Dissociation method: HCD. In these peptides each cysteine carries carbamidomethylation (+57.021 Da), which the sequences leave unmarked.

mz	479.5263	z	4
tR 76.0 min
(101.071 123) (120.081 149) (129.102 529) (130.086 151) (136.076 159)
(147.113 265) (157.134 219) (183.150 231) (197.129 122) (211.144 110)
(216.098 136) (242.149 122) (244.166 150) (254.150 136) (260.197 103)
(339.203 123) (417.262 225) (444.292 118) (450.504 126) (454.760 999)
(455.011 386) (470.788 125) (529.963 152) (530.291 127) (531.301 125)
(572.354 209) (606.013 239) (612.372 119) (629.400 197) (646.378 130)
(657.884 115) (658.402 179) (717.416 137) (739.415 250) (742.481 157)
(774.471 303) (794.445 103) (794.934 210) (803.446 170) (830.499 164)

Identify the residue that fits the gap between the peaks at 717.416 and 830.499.
The distance between the peaks is 113.083, which fits the residue mass of leucine or isoleucine (L/I), 113.084.

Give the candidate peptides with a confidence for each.
VPLQYNELKLALEKEK, 99%

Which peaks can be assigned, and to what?
101.071 immonium Q, 129.102 y1-H2O, 130.086 y1-NH3, 136.076 immonium Y, 147.113 y1, 197.129 b2, 339.203 internal PLQ, 454.760 y15^4, 455.011 y15^4 13C, 606.013 y15^3, 646.378 y5, 657.884 y11^2, 717.416 y6, 739.415 y12^2, 794.445 y13-H2O^2, 794.934 y13-NH3^2, 803.446 y13^2, 830.499 y7